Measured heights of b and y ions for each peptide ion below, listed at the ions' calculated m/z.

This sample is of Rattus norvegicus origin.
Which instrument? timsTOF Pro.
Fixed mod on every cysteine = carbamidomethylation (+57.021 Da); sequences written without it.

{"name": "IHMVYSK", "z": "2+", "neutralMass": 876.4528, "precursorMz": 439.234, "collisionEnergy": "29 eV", "data": {"627.317": [1.00, "y5+"], "397.208": [0.63, "y3+"], "234.145": [0.50, "y2+"], "382.191": [0.46, "b3+"], "496.277": [0.45, "y4+"], "764.376": [0.45, "y6+"], "481.259": [0.43, "b4+"], "251.150": [0.41, "b2+"], "731.354": [0.38, "b6+"], "644.323": [0.37, "b5+"]}}

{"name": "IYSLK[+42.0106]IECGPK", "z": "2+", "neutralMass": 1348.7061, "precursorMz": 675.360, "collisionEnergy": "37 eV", "data": {"1073.566": [1.00, "y9+"], "703.344": [0.66, "y6+"], "244.166": [0.65, "y2+"], "873.450": [0.65, "y7+"], "461.218": [0.64, "y4+"], "364.187": [0.63, "b3+"], "590.260": [0.62, "y5+"], "277.155": [0.62, "b2+"], "477.271": [0.52, "b4+"], "647.376": [0.50, "b5+"], "986.534": [0.44, "y8+"], "301.187": [0.35, "y3+"], "1236.629": [0.23, "y10+"], "1049.534": [0.15, "b8+"], "760.460": [0.13, "b6+"]}}

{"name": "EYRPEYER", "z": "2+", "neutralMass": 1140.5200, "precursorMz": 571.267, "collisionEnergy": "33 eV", "data": {"467.225": [1.00, "y3+"], "449.214": [0.66, "b3+"], "693.320": [0.42, "y5+"], "967.416": [0.37, "b7+"], "675.310": [0.30, "b5+"], "838.373": [0.14, "b6+"]}}

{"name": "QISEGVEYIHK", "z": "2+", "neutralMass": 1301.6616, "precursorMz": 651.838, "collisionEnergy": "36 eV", "data": {"845.452": [1.00, "y7+"], "560.319": [0.76, "y4+"], "329.182": [0.67, "b3+"], "689.362": [0.63, "y5+"], "1061.526": [0.57, "y9+"], "284.172": [0.46, "y2+"], "974.494": [0.44, "y8+"], "458.225": [0.39, "b4+"], "1019.504": [0.22, "b9+"], "1174.610": [0.22, "y10+"], "788.430": [0.21, "y6+"], "743.357": [0.16, "b7+"], "1156.563": [0.05, "b10+"], "397.256": [0.04, "y3+"]}}

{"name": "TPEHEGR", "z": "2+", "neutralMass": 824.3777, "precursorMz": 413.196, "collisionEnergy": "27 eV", "data": {"498.242": [1.00, "y4+"], "724.337": [0.90, "y6+"], "627.284": [0.68, "y5+"], "465.209": [0.63, "b4+"], "594.252": [0.54, "b5+"], "361.183": [0.46, "y3+"]}}

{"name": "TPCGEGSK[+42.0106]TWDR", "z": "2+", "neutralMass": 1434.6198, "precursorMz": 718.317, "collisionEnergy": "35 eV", "data": {"891.432": [1.00, "y7+"], "1237.527": [0.91, "y10+"], "359.138": [0.86, "b3+"], "834.410": [0.64, "y6+"], "476.225": [0.61, "y3+"], "545.202": [0.59, "b5+"], "747.378": [0.56, "y5+"], "1020.474": [0.54, "y8+"], "859.361": [0.50, "b8+"], "1077.496": [0.47, "y9+"], "416.160": [0.45, "b4+"], "689.256": [0.39, "b7+"], "960.409": [0.30, "b9+"], "577.273": [0.20, "y4+"]}}

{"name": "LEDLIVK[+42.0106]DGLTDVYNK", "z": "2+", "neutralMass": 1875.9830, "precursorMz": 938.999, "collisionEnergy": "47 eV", "data": {"358.161": [1.00, "b3+"], "471.245": [0.97, "b4+"], "584.329": [0.76, "b5+"], "424.219": [0.58, "y3+"], "1194.600": [0.54, "y10+"], "739.362": [0.43, "y6+"], "638.314": [0.33, "y5+"], "1406.753": [0.33, "y12+"], "1293.668": [0.32, "y11+"], "683.397": [0.30, "b6+"], "243.134": [0.25, "b2+"], "261.156": [0.25, "y2+"], "909.468": [0.21, "y8+"], "1239.683": [0.19, "b11+"], "853.503": [0.17, "b7+"], "523.287": [0.15, "y4+"], "852.446": [0.14, "y7+"], "1024.495": [0.13, "y9+"], "968.530": [0.13, "b8+"], "1453.778": [0.12, "b13+"], "1138.635": [0.06, "b10+"], "1634.864": [0.06, "y14+"], "1025.551": [0.03, "b9+"], "1354.710": [0.03, "b12+"]}}

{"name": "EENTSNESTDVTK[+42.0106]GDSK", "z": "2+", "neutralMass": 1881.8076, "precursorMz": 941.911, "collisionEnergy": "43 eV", "data": {"677.346": [1.00, "y6+"], "259.092": [0.75, "b2+"], "776.415": [0.69, "y7+"], "406.193": [0.68, "y4+"], "804.301": [0.66, "b7+"], "675.258": [0.61, "b6+"], "576.299": [0.57, "y5+"], "992.490": [0.56, "y9+"], "474.183": [0.52, "b4+"], "891.442": [0.51, "y8+"], "349.172": [0.49, "y3+"], "561.215": [0.46, "b5+"], "373.135": [0.39, "b3+"], "891.333": [0.37, "b8+"], "234.145": [0.36, "y2+"], "1307.523": [0.34, "b12+"], "992.380": [0.34, "b9+"], "1206.476": [0.29, "b11+"], "1322.607": [0.29, "y12+"], "1409.639": [0.23, "y13+"], "1208.564": [0.14, "y11+"], "1079.521": [0.13, "y10+"], "1107.407": [0.06, "b10+"], "1510.687": [0.05, "y14+"]}}

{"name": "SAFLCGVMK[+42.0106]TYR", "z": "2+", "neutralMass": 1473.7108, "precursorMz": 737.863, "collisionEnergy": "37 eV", "data": {"306.145": [1.00, "b3+"], "896.466": [0.94, "y7+"], "1056.496": [0.65, "y8+"], "439.230": [0.47, "y3+"], "740.376": [0.44, "y5+"], "735.349": [0.41, "b7+"], "839.444": [0.35, "y6+"], "419.229": [0.33, "b4+"], "609.336": [0.28, "y4+"], "579.260": [0.27, "b5+"], "636.281": [0.23, "b6+"], "1316.649": [0.22, "y10+"], "866.390": [0.20, "b8+"], "1169.581": [0.11, "y9+"]}}

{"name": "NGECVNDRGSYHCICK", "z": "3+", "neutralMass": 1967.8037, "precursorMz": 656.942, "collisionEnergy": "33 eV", "data": {"705.306": [1.00, "y11++"], "301.114": [0.95, "b3+"], "545.223": [0.90, "b10++"], "831.841": [0.80, "b14++"], "927.888": [0.77, "y15++"], "899.377": [0.71, "y14++"], "695.284": [0.70, "b12++"], "754.840": [0.61, "y12++"], "290.633": [0.58, "y4++"], "834.856": [0.56, "y13++"], "580.258": [0.49, "y4+"], "1252.501": [0.30, "b11+"], "880.380": [0.29, "y6+"], "461.145": [0.27, "b4+"], "717.317": [0.27, "y5+"], "590.771": [0.16, "y9++"]}}

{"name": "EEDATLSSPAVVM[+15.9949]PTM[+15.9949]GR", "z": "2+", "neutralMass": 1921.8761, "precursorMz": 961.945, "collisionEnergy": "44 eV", "data": {"1177.570": [1.00, "y11+"], "374.119": [0.89, "b3+"], "823.380": [0.70, "y7+"], "922.448": [0.64, "y8+"], "546.204": [0.60, "b5+"], "724.312": [0.60, "y6+"], "746.320": [0.60, "b7+"], "659.288": [0.58, "b6+"], "1100.511": [0.58, "b11+"], "993.486": [0.49, "y9+"], "1090.538": [0.46, "y10+"], "930.405": [0.41, "b9+"], "577.276": [0.20, "y5+"], "1264.602": [0.19, "y12+"], "833.352": [0.09, "b8+"]}}

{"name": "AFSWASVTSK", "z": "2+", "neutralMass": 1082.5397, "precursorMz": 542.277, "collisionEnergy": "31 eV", "data": {"865.441": [1.00, "y8+"], "234.145": [0.81, "y2+"], "521.293": [0.45, "y5+"], "434.261": [0.38, "y4+"], "492.224": [0.36, "b4+"], "778.409": [0.35, "y7+"], "335.193": [0.19, "y3+"], "749.362": [0.19, "b7+"], "1012.510": [0.16, "y9+"], "592.330": [0.06, "y6+"]}}

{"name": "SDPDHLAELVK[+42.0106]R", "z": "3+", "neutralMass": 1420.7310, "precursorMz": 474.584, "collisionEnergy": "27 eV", "data": {"610.343": [1.00, "y10++"], "444.293": [0.85, "y3+"], "686.420": [0.47, "y5+"], "222.650": [0.46, "y3++"], "504.303": [0.40, "y8++"], "757.457": [0.38, "y6+"], "870.541": [0.37, "y7+"], "561.817": [0.34, "y9++"], "667.857": [0.30, "y11++"], "433.188": [0.27, "b8++"], "345.224": [0.21, "y2+"], "736.326": [0.17, "b7+"], "978.453": [0.16, "b9+"], "665.289": [0.15, "b6+"], "1007.600": [0.15, "y8+"], "865.369": [0.13, "b8+"], "557.377": [0.11, "y4+"], "1122.627": [0.07, "y9+"]}}